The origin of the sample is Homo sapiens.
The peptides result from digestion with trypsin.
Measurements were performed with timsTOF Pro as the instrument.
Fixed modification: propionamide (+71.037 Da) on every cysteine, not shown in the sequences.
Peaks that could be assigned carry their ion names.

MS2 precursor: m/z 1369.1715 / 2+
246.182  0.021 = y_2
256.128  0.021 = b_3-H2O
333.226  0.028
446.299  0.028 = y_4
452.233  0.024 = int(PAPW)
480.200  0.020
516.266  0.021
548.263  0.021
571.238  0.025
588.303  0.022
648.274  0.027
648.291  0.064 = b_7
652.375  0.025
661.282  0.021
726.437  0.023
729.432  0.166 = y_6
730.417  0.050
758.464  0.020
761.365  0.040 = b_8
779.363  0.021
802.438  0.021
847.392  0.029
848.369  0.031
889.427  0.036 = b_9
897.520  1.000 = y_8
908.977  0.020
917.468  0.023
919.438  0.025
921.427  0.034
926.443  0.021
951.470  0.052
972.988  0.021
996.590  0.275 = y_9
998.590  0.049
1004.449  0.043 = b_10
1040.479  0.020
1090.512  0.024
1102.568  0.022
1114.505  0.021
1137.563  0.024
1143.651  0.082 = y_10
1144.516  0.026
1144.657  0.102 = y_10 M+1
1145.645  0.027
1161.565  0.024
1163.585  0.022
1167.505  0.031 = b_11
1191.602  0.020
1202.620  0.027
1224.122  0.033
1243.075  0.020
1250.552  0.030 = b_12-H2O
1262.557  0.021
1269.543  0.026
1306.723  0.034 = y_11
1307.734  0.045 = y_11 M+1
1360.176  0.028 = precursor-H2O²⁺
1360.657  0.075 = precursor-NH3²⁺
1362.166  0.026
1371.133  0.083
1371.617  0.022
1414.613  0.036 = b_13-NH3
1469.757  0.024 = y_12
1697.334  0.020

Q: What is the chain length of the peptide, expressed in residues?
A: 24 amino acid residues.

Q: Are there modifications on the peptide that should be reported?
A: Negative.

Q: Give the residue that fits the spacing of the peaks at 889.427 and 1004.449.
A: The difference is 115.022, which corresponds to aspartate (D), residue mass 115.027.

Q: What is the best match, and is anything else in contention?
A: VSSASTDLQDYTYYFVPAPWLSVK
Conf.: 99%

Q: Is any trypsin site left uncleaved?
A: Missed cleavages: none.

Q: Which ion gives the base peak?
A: The annotation at m/z 897.520 is y_8, which stands for the last 8 residues (PAPWLSVK), charge 1+.

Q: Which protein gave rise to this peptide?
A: AP-2 complex subunit alpha-1 (AP2A1, O95782), residues 237 to 260.

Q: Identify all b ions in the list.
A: b7, b8, b9, b10 and b11.